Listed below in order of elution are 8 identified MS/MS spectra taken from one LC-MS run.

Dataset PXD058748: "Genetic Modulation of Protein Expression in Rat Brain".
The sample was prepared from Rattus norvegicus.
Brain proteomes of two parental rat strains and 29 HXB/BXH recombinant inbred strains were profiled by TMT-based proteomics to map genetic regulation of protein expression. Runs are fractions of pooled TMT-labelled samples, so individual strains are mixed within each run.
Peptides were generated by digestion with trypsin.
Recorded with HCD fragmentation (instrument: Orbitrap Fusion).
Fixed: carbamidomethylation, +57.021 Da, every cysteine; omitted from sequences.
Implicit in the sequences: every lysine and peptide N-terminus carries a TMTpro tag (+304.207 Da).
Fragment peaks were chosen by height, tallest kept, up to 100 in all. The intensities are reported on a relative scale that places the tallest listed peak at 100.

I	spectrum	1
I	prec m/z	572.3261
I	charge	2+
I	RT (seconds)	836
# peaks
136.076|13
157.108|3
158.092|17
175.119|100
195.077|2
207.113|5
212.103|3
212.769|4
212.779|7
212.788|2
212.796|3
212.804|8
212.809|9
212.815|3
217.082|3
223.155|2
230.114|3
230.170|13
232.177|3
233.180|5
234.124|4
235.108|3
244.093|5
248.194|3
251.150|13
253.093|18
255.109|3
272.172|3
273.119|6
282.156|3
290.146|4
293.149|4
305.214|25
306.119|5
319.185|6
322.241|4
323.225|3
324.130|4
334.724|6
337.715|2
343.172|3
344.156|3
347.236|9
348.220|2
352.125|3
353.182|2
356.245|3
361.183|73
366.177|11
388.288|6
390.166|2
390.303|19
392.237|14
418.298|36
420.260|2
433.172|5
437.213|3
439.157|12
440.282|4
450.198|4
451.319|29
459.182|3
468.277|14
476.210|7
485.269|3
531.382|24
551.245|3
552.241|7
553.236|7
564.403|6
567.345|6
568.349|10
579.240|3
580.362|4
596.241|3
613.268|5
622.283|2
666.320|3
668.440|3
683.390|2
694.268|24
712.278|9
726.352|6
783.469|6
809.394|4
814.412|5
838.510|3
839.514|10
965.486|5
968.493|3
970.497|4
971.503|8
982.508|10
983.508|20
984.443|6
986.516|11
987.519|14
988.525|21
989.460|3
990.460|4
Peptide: ILHDADR - 0.99
Ion assignments: {"y1": 175.119, "y2": 290.146, "y3": 361.183, "y4": 476.210, "y5": 613.268, "y6": 726.352, "b1": 418.298, "b2": 531.382, "b3": 668.440, "b4": 783.469, "b4^2": 392.237, "b6^2": 485.269, "y1-H2O": 157.108, "y1-NH3": 158.092, "y2-NH3": 273.119, "y3-H2O": 343.172, "y3-NH3": 344.156, "y4-NH3": 459.182, "y5-NH3": 596.241, "a1": 390.303, "int HDA": 324.130, "int LHD": 366.177, "int LHDA": 437.213, "int HDAD": 439.157, "intact tag": 305.214}

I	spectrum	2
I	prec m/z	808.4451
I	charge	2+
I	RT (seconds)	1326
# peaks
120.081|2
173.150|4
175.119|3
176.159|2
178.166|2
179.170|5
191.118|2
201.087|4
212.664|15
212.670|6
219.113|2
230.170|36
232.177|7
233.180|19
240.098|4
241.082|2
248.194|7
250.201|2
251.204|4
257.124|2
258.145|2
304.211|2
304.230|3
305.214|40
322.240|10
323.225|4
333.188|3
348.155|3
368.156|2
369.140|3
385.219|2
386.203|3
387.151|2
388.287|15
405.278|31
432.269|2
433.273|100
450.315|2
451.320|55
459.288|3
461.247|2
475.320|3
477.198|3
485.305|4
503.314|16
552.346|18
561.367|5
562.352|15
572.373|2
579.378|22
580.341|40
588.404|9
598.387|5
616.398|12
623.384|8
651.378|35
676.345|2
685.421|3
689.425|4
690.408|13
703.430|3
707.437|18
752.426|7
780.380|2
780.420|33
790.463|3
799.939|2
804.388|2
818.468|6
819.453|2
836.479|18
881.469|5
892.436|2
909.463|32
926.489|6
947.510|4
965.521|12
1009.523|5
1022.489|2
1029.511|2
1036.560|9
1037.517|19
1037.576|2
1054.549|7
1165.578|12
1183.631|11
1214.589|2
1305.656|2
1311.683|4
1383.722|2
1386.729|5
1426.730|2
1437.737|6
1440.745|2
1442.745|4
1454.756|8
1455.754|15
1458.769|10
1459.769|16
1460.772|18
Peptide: QFAEEQQK - 0.90
Ion assignments: {"y1": 451.320, "y2": 579.378, "y3": 707.437, "y4": 836.479, "y5": 965.521, "y6": 1036.560, "y7": 1183.631, "b1": 433.273, "b2": 580.341, "b3": 651.378, "b4": 780.420, "b5": 909.463, "b6": 1037.517, "b7": 1165.578, "y2-H2O": 561.367, "y2-NH3": 562.352, "y3-H2O": 689.425, "y3-NH3": 690.408, "y4-H2O": 818.468, "y4-NH3": 819.453, "y5-H2O": 947.510, "b5-NH3": 892.436, "a1": 405.278, "a2": 552.346, "a3": 623.384, "a4": 752.426, "a5": 881.469, "a6": 1009.523, "parent-NH3^2": 799.939, "int FA-CO": 191.118, "int AE": 201.087, "int FA": 219.113, "int QQ": 257.124, "int FAE": 348.155, "int EEQ-H2O": 369.140, "int EEQ": 387.151, "int FAEE": 477.198, "imm(F)": 120.081, "intact tag": 305.214}

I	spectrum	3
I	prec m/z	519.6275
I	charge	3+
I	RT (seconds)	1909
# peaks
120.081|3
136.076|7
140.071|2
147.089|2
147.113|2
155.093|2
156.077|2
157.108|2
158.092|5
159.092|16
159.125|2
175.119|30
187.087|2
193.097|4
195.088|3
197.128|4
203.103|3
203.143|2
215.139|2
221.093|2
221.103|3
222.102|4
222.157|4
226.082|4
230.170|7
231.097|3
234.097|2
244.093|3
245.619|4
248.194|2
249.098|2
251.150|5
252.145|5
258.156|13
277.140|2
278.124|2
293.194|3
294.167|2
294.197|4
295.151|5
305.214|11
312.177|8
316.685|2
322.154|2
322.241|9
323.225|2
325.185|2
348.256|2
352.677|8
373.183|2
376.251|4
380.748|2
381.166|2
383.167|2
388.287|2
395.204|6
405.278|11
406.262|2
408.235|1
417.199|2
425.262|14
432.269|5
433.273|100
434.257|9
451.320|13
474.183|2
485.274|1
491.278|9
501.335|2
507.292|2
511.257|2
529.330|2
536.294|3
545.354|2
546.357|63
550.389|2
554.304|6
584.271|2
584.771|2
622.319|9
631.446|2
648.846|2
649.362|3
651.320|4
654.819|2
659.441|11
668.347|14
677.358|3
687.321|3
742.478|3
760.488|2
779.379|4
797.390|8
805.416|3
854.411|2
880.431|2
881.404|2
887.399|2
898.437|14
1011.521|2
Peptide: QLLTENELHR - 0.99
Ion assignments: {"y1": 175.119, "y2": 312.177, "y3": 425.262, "y4": 554.304, "y5": 668.347, "y6": 797.390, "y7": 898.437, "y8": 1011.521, "b1": 433.273, "b2": 546.357, "b3": 659.441, "b4": 760.488, "y1-H2O": 157.108, "y1-NH3": 158.092, "y2-H2O": 294.167, "y2-NH3": 295.151, "y3-NH3": 408.235, "y4-H2O": 536.294, "y5-NH3": 651.320, "y6-H2O": 779.379, "y7-H2O": 880.431, "y7-NH3": 881.404, "b2-NH3": 529.330, "b4-H2O": 742.478, "a1": 405.278, "a3": 631.446, "int LT-H2O": 197.128, "int TE-CO": 203.103, "int LT": 215.139, "int EN-H2O": 226.082, "int TE": 231.097, "int EN": 244.093, "int LH": 251.150, "int TENE": 474.183, "intact tag": 305.214}

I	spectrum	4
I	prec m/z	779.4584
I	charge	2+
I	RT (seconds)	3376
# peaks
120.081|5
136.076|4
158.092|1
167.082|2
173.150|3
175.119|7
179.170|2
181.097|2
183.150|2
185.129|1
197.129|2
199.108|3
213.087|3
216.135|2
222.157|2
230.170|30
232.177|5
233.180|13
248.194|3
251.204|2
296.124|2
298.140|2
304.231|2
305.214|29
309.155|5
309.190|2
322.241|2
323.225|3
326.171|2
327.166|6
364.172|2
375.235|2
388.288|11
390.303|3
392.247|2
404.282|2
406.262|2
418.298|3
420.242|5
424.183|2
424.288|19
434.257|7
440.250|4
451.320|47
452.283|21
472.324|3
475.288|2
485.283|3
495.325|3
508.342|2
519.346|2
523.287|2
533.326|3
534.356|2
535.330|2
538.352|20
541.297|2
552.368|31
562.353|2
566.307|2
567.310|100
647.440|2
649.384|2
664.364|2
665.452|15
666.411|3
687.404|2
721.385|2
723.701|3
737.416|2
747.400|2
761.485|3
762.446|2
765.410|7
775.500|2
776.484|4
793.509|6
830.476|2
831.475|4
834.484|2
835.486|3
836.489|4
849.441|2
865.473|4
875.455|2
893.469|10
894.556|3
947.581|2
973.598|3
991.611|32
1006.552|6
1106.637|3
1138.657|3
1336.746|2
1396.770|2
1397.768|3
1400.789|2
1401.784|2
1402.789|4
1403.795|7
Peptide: FDPTQLTK - 0.99
Ion assignments: {"y1": 451.320, "y2": 552.368, "y3": 665.452, "y4": 793.509, "y5": 894.556, "y6": 991.611, "y7": 1106.637, "b1": 452.283, "b2": 567.310, "b3": 664.364, "b4": 765.410, "b5": 893.469, "b6": 1006.552, "y2-H2O": 534.356, "y3-H2O": 647.440, "y4-H2O": 775.500, "y4-NH3": 776.484, "y6-H2O": 973.598, "b4-H2O": 747.400, "b5-H2O": 875.455, "a1": 424.288, "a4": 737.416, "a5": 865.473, "int PT-H2O": 181.097, "int PT": 199.108, "int DP": 213.087, "int PTQ-H2O": 309.155, "int PTQ": 327.166, "int PTQL": 440.250, "int PTQLT": 541.297, "imm(F)": 120.081, "intact tag": 305.214}

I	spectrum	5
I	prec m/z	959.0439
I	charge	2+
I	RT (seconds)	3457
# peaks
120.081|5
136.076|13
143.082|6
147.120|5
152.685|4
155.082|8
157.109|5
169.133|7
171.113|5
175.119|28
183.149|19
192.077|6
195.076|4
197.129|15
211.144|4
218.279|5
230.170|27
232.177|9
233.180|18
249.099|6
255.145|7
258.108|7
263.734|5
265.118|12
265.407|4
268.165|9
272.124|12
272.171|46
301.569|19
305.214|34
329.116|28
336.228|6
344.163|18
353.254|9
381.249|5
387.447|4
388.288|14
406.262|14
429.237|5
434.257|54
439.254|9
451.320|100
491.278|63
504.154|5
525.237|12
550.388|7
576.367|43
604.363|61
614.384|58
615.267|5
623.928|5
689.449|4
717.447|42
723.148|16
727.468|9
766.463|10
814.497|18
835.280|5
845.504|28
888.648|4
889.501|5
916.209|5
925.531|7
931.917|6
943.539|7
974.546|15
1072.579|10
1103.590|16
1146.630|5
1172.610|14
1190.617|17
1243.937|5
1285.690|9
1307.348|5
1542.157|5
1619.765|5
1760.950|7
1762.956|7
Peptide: EGILQEESIYK - 0.99
Ion assignments: {"y1": 451.320, "y2": 614.384, "y3": 727.468, "y4": 814.497, "y5": 943.539, "y6": 1072.579, "b1": 434.257, "b2": 491.278, "b3": 604.363, "b4": 717.447, "b5": 845.504, "b6": 974.546, "b7": 1103.590, "b8": 1190.617, "y5-H2O": 925.531, "b8-H2O": 1172.610, "b9-H2O": 1285.690, "a1": 406.262, "a3": 576.367, "a4": 689.449, "int GI": 171.113, "int QE": 258.108, "imm(Y)": 136.076, "intact tag": 305.214}

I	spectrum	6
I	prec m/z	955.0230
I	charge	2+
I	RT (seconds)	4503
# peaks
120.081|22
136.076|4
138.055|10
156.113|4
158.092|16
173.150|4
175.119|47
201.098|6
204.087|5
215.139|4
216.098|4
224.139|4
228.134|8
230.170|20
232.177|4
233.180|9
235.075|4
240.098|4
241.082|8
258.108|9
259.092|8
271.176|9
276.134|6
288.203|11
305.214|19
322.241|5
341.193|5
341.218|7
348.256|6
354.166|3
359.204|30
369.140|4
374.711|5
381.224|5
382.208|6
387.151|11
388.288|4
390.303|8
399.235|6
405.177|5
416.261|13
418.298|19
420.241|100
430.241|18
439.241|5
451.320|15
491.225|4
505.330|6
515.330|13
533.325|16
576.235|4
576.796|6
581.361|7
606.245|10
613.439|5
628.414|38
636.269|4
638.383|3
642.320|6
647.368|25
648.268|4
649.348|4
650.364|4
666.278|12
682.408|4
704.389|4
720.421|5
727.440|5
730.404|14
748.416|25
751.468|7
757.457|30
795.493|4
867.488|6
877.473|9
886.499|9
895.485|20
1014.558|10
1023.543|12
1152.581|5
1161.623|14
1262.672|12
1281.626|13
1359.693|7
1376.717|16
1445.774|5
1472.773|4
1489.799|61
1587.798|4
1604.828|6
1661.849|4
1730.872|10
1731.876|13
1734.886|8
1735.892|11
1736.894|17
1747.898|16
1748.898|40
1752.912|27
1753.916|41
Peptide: DINTFQEEIVQLR - 0.99
Ion assignments: {"y1": 175.119, "y2": 288.203, "y3": 416.261, "y4": 515.330, "y5": 628.414, "y6": 757.457, "y7": 886.499, "y8": 1014.558, "y9": 1161.623, "y10": 1262.672, "y11": 1376.717, "y12": 1489.799, "b1": 420.241, "b2": 533.325, "b3": 647.368, "b4": 748.416, "b5": 895.485, "b6": 1023.543, "b7": 1152.581, "b8": 1281.626, "y1-NH3": 158.092, "y2-NH3": 271.176, "y3-NH3": 399.235, "y11-NH3": 1359.693, "y12-NH3": 1472.773, "b4-H2O": 730.404, "b5-H2O": 877.473, "a2": 505.330, "a4": 720.421, "a5": 867.488, "int NT": 216.098, "int IN": 228.134, "int QE-H2O": 240.098, "int EE-H2O": 241.082, "int QE": 258.108, "int EE": 259.092, "int FQ": 276.134, "int IVQ": 341.218, "int QEE-H2O": 369.140, "int QEE": 387.151, "int FQE": 405.177, "int NTFQ": 491.225, "imm(F)": 120.081, "intact tag": 305.214}

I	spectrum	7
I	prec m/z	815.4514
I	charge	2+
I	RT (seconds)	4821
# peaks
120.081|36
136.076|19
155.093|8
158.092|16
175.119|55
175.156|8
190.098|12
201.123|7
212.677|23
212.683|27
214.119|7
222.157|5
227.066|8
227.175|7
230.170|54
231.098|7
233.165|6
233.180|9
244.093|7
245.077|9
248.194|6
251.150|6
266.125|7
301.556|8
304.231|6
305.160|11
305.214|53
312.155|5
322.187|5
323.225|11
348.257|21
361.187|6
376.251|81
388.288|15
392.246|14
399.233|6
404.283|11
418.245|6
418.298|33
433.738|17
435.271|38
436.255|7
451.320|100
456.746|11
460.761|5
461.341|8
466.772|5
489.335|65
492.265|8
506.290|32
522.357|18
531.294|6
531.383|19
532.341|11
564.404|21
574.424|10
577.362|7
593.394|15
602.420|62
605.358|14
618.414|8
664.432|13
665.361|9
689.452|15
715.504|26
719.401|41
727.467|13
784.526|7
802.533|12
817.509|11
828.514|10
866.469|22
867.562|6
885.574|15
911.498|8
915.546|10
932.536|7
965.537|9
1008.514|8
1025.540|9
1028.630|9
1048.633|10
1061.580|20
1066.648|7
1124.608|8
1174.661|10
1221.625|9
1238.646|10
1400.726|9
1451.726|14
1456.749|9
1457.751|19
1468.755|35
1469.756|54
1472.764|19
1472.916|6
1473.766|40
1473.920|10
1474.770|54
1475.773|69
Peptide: SNVNFVTEIFR - 0.99
Ion assignments: {"y1": 175.119, "y2": 322.187, "y3": 435.271, "y5": 665.361, "y7": 911.498, "y8": 1025.540, "y9": 1124.608, "y10": 1238.646, "b1": 392.246, "b2": 506.290, "b3": 605.358, "b4": 719.401, "b5": 866.469, "b6": 965.537, "y1-NH3": 158.092, "y2-NH3": 305.160, "y3-NH3": 418.245, "y8-NH3": 1008.514, "y10-NH3": 1221.625, "a3": 577.362, "int VNF": 361.187, "imm(F)": 120.081, "intact tag": 305.214}

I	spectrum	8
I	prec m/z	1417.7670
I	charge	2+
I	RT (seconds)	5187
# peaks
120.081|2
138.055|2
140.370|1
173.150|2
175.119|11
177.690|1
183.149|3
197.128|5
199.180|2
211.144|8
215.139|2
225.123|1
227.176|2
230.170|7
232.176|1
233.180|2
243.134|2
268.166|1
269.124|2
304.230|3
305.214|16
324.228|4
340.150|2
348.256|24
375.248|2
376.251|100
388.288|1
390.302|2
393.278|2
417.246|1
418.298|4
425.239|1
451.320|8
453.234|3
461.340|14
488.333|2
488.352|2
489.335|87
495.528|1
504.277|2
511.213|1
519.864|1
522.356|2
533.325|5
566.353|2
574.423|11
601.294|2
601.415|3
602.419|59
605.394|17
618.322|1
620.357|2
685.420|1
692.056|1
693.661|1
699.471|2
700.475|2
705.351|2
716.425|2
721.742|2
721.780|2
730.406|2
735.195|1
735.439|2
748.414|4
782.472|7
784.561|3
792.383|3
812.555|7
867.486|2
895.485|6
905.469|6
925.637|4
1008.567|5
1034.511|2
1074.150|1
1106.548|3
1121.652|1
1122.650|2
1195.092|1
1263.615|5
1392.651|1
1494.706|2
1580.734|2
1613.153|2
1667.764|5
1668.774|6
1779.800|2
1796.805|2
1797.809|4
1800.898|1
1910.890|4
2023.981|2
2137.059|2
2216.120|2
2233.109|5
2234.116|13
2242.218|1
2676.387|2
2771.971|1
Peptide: ALLPLLLESSTESAAEISSNSLER - 0.99
Ion assignments: {"y1": 175.119, "y3": 417.246, "y4": 504.277, "y5": 618.322, "y6": 705.351, "y7": 792.383, "y8": 905.469, "y9": 1034.511, "y12": 1263.615, "y13": 1392.651, "y15": 1580.734, "y16": 1667.764, "y17": 1796.805, "y21": 2233.109, "b1": 376.251, "b2": 489.335, "b3": 602.419, "b4": 699.471, "b5": 812.555, "b6": 925.637, "y5-NH3": 601.294, "y17-NH3": 1779.800, "a1": 348.256, "a2": 461.340, "a3": 574.423, "a5": 784.561, "int LP-CO": 183.149, "int LL-CO": 199.180, "int LP": 211.144, "int LE-CO": 215.139, "int LE-H2O": 225.123, "int LL": 227.176, "int LE": 243.134, "int LLP": 324.228, "int PLLLE": 566.353, "intact tag": 305.214, "y16 M+1": 1668.774, "y17 M+1": 1797.809}